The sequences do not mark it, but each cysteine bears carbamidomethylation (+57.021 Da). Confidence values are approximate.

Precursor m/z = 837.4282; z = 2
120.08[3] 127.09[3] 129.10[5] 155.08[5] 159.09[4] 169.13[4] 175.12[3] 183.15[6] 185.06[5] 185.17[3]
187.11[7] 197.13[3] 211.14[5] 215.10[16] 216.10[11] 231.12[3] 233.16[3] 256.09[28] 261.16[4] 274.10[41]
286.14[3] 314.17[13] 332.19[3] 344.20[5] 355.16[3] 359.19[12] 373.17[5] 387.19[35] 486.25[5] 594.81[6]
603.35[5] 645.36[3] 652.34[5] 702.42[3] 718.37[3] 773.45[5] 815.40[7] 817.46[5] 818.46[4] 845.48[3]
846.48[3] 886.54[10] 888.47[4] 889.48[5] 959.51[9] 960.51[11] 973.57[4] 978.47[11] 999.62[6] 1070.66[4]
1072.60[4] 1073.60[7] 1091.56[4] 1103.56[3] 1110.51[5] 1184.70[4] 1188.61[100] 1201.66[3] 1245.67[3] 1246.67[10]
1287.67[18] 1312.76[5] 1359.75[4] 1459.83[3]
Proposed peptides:
* DSAIVPLYYYVNTR (very high)
Modifications: none; Share of listed intensity explained: 58%; Bonds covered: 8 of 13; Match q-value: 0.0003; Protein match: Periplasmic oligopeptide-binding protein OppA (oppA, A0A6L9JM17); Protein's organism: Photorhabdus laumondii; Measured neutral mass: 1672.842 Da; Order not fixed by the main ion series: D1-A3, Y10-T13
Ions assigned: y1 +R at 175.12, y5 at 652.34, y6 +Y at 815.40, y7 +Y at 978.47, y8 +L at 1091.56, y9 +P at 1188.61, y9++ at 594.81, y10 +V at 1287.67, b3 +DSA at 274.10, b4 +I at 387.19, b5 +V at 486.25, b2-H2O at 185.06, b3-H2O at 256.09, a4 at 359.19, internal VP-CO at 169.13, internal PL-CO at 183.15, internal VP at 197.13, internal PL at 211.14, internal NT at 216.10

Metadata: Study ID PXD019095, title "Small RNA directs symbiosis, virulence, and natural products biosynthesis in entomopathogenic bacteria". Taxon: Photorhabdus laumondii. The sample was digested using trypsin. The mass spectrometer was Q Exactive.